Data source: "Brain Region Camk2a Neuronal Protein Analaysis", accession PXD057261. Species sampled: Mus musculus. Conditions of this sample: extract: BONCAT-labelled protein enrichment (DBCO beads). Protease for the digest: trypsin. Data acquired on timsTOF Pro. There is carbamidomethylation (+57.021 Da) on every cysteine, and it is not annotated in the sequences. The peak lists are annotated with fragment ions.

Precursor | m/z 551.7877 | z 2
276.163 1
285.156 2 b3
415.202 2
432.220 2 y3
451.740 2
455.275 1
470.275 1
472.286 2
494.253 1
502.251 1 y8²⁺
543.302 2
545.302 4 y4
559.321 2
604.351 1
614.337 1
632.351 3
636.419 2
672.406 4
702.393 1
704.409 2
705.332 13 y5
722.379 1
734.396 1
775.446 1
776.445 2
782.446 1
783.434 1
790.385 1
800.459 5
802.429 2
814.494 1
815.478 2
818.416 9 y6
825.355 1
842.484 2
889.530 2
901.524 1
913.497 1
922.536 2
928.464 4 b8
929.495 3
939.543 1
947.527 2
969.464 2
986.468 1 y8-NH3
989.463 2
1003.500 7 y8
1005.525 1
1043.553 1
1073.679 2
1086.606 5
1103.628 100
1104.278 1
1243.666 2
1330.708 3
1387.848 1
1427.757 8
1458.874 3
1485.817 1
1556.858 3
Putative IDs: {"VGQICLEQR": "99%"}
Modifications: only the fixed ones
Chemical formula: C45H79N15O15S
Precursor mass error: +0.7 ppm
Matched intensity: 18%
Bonds covered: 6 of 8
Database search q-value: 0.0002
Protein match: RasGEF domain family, member 1A (Rasgef1a, A0A0N4SVR5)
Protein positions: 98-106
Species: Mus musculus